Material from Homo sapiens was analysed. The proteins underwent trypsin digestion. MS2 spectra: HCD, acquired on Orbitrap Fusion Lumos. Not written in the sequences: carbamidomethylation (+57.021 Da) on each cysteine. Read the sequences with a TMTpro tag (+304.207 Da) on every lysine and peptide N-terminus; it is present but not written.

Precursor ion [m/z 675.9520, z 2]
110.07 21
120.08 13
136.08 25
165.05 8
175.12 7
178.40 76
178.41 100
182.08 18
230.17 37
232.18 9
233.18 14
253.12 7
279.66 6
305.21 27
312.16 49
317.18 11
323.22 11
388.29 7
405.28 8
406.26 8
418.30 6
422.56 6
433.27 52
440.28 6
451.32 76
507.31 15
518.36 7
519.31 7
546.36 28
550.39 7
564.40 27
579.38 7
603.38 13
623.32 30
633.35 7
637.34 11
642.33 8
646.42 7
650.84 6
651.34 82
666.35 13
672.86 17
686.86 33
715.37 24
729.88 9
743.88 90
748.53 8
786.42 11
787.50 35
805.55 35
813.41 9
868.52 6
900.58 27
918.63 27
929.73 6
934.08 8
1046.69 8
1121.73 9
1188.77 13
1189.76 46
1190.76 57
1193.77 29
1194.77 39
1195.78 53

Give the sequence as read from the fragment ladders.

The 2+ precursor at m/z 675.9520 corresponds to a neutral mass of 1349.889 Da.

From the C-terminus, the y series, with water plus one proton (19.018) as its origin:
y1 451.32: +432.30 = K(+304.21)
y2 564.40: +113.08 = L/I
y4 748.53: +184.13 = a gap (could be A + L/I, in either order)
y5 805.55: +57.02 = G
y6 918.63: +113.08 = L/I
Difference between MH+ and the last y ion: 432.27 = Q with the terminal +304.21

b series, read from the N-terminus, beginning at a proton (1.007):
b1 433.27: +432.26 = Q with the terminal +304.21
b2 546.36: +113.09 = L/I
b3 603.38: +57.02 = G
b5 787.50: +184.12 = a gap (could be A + L/I, in either order)
b6 900.58: +113.08 = L/I
Subtracting water and the last b ion from MH+: 432.31 = K(+304.21)

These steps get as far as QLG[184.12]LK, leaving the gaps open. Leu and Ile weigh the same, so both are written L.

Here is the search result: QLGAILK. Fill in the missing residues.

- AI: calculated 184.121, observed 184.12
The whole peptide comes to 1349.889 Da, against 1349.889 measured.

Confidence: 90%
Peak annotations:
451.32: y1
564.40: y2
748.53: y4
805.55: y5
918.63: y6
433.27: b1
546.36: b2
603.38: b3
787.50: b5
900.58: b6
405.28: a1
518.36: a2
305.21: cleaved tag